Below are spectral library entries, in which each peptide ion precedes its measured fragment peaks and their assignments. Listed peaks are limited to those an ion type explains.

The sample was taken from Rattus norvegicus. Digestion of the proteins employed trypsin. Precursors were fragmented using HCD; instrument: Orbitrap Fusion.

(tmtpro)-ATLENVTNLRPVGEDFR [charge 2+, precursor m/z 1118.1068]
158.092=2.80 [y1-17] 175.119=12.37 [y1] 305.161=7.72 [y2-17] 305.214=8.51 [cleaved tag] 322.187=100.00 [y2]
348.256=4.57 [a1] 376.251=9.41 [b1] 437.214=5.75 [y3] 477.300=6.24 [b2] 590.384=2.92 [b3]
623.279=2.28 [y5] 719.426=5.90 [b4] 758.896=2.49 [y13^2+] 819.400=10.71 [y7] 833.468=3.91 [b5]
932.538=3.96 [b6] 957.515=6.36 [b15^2+] 1109.100=11.33 [precursor-18^2+] 1109.594=30.73 [precursor-17^2+] 1286.648=2.64 [y11-17]
1399.783=2.04 [b10-17] 1798.990=2.03 [b14] 1897.013=2.74 [b15-17] 1914.026=17.66 [b15]
Match confidence: confident

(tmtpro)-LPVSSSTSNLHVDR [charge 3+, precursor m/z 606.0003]
175.119=17.11 [y1] 237.135=2.77 [internal-HV] 263.640=7.63 [y4^2+] 266.150=3.96 [internal-PVS-18] 284.160=2.69 [internal-PVS]
290.146=6.23 [y2] 305.215=9.93 [cleaved tag] 389.215=10.40 [y3] 390.304=11.22 [a1] 418.299=100.00 [b1]
509.247=2.57 [y4-17] 515.352=2.46 [b2] 526.273=14.23 [y4] 586.425=4.50 [a3] 614.420=21.35 [b3]
639.357=7.92 [y5] 683.441=6.59 [b4-18] 701.452=5.81 [b4] 753.401=7.22 [y6] 770.473=3.47 [b5-18]
788.484=2.65 [b5] 840.432=11.41 [y7] 941.480=8.30 [y8] 1028.512=5.85 [y9] 1115.544=5.87 [y10]
1202.576=7.20 [y11]
Match confidence: confident